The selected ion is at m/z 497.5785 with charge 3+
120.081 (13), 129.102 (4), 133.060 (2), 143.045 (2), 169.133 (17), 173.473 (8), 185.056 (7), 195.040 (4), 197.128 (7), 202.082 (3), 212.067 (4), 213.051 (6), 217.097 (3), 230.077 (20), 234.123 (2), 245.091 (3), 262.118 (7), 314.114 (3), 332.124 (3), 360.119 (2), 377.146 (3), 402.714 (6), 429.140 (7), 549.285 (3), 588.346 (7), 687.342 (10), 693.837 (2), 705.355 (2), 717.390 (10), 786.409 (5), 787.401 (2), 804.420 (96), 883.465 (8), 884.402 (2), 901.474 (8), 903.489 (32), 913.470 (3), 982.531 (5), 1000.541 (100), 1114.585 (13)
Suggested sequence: DNFNPVSEERGKV
Probability correct: 99%
Error: -1.6 ppm
Explained intensity: 82%
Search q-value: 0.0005
Protein: Cation-dependent mannose-6-phosphate receptor (M6PR, P20645)
Organism: Homo sapiens
Residues the ladder does not order: D1-N2, E9-V13
Assignments: {"1000.541": "y9", "804.420": "y7", "903.489": "y8", "230.077": "b2", "169.133": "PV-CO internal", "1114.585": "y10", "120.081": "imm. F", "717.390": "y6", "197.128": "PV internal", "588.346": "y5", "262.118": "NF internal", "213.051": "b2-NH3", "402.714": "y7 2+", "982.531": "y9-H2O", "786.409": "y7-H2O", "212.067": "b2-H2O", "549.285": "y10-NH3 2+", "202.082": "a2", "377.146": "b3", "360.119": "b3-NH3", "787.401": "y7-NH3", "234.123": "NF-CO internal"}

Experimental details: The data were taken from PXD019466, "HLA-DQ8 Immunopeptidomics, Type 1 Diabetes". The sample was prepared from Homo sapiens. No enzymatic digestion preceded the measurement of these peptides. Spectrometer: Orbitrap Fusion.